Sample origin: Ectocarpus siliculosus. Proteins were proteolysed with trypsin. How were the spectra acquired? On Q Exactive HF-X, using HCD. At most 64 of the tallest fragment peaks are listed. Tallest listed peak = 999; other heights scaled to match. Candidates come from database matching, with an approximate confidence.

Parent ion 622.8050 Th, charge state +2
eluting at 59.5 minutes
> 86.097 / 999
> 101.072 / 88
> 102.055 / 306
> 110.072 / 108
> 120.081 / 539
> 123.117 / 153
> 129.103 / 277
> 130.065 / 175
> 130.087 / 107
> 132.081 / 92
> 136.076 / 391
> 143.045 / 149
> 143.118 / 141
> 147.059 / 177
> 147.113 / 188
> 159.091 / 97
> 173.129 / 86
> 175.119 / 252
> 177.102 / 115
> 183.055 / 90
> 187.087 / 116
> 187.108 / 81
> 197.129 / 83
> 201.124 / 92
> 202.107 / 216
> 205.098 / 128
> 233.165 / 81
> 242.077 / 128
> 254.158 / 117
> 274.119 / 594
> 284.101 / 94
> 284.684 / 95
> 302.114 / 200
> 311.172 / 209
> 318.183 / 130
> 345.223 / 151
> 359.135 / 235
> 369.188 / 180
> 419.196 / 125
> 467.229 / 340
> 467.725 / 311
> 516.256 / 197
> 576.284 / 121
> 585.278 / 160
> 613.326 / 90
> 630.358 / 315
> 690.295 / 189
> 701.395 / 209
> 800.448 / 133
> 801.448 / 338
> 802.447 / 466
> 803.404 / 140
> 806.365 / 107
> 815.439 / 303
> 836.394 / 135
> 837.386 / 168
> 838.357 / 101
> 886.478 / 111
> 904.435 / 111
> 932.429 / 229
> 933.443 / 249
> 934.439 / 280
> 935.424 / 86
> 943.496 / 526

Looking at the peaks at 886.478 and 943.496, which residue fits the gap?
They sit 57.018 apart, and that matches glycine (G) (residue mass 57.021).

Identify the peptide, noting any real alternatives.
DWGANAGLDVAR
Confidence: confident

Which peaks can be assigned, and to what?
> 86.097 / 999 imm. L/I
> 101.072 / 88 ?
> 102.055 / 306 ?
> 110.072 / 108 ?
> 120.081 / 539 ?
> 123.117 / 153 ?
> 129.103 / 277 ?
> 130.065 / 175 ?
> 130.087 / 107 ?
> 132.081 / 92 ?
> 136.076 / 391 ?
> 143.045 / 149 ?
> 143.118 / 141 ?
> 147.059 / 177 ?
> 147.113 / 188 ?
> 159.091 / 97 imm. W
> 173.129 / 86 ?
> 175.119 / 252 y1
> 177.102 / 115 ?
> 183.055 / 90 ?
> 187.087 / 116 ?
> 187.108 / 81 ?
> 197.129 / 83 ?
> 201.124 / 92 ?
> 202.107 / 216 ?
> 205.098 / 128 ?
> 233.165 / 81 ?
> 242.077 / 128 ?
> 254.158 / 117 ?
> 274.119 / 594 a2
> 284.101 / 94 b2-H2O
> 284.684 / 95 ?
> 302.114 / 200 b2
> 311.172 / 209 ?
> 318.183 / 130 ?
> 345.223 / 151 y3
> 359.135 / 235 b3
> 369.188 / 180 ?
> 419.196 / 125 ?
> 467.229 / 340 ?
> 467.725 / 311 ?
> 516.256 / 197 ?
> 576.284 / 121 ?
> 585.278 / 160 ?
> 613.326 / 90 y6-NH3
> 630.358 / 315 y6
> 690.295 / 189 ?
> 701.395 / 209 y7
> 800.448 / 133 ?
> 801.448 / 338 ?
> 802.447 / 466 ?
> 803.404 / 140 ?
> 806.365 / 107 ?
> 815.439 / 303 y8
> 836.394 / 135 ?
> 837.386 / 168 ?
> 838.357 / 101 ?
> 886.478 / 111 y9
> 904.435 / 111 ?
> 932.429 / 229 ?
> 933.443 / 249 ?
> 934.439 / 280 ?
> 935.424 / 86 ?
> 943.496 / 526 y10

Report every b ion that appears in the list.
b2 and b3.